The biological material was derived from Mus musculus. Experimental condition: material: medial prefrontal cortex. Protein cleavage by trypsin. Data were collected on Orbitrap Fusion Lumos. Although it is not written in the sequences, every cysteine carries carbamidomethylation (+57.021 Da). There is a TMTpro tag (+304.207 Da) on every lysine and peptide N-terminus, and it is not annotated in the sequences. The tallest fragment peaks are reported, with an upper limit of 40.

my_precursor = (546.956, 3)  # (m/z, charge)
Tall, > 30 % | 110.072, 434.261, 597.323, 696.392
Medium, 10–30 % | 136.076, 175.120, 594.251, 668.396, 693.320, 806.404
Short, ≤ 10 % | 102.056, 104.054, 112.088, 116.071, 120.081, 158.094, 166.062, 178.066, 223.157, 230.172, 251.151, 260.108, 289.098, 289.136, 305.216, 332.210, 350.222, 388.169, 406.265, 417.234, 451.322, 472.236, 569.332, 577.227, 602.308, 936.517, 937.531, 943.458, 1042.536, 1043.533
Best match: EYVHLVCQMR
Confidence: 99%
Mods: only the fixed ones
Formula: C65[13C]7H116N18[15N]2O19S2
Calculated mass: 1637.8343 Da
Intensity explained: 92%
Bond coverage: 7 of 9
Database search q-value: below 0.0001
Protein match: E3 ubiquitin-protein ligase HUWE1 (Huwe1, Q7TMY8)
Protein positions: 4208-4217
Taxon: Mus musculus
Order not shown by the fragments: C7-M9
Fragment matches:
  110.07 imm. H
  597.32 b2
  696.39 b3
  434.26 b1
  693.32 y5
  806.40 y6
  594.25 y4
  175.12 y1
  136.08 imm. Y
  668.40 a3
  943.46 y7
  417.23 b4 2+
  569.33 a2
  289.10 internal CQ
  251.15 internal HL
  223.16 internal HL-CO
  305.22 intact tag
  158.09 y1-NH3
  472.24 y7 2+
  260.11 internal VC
  577.23 y4-NH3
  406.27 a1
  388.17 internal VCQ
  1043.53 y8 iso1
  1042.54 y8
  289.14 y2-NH3
  112.09 imm. R-NH3
  102.06 imm. E
  350.22 internal VHL
  104.05 imm. M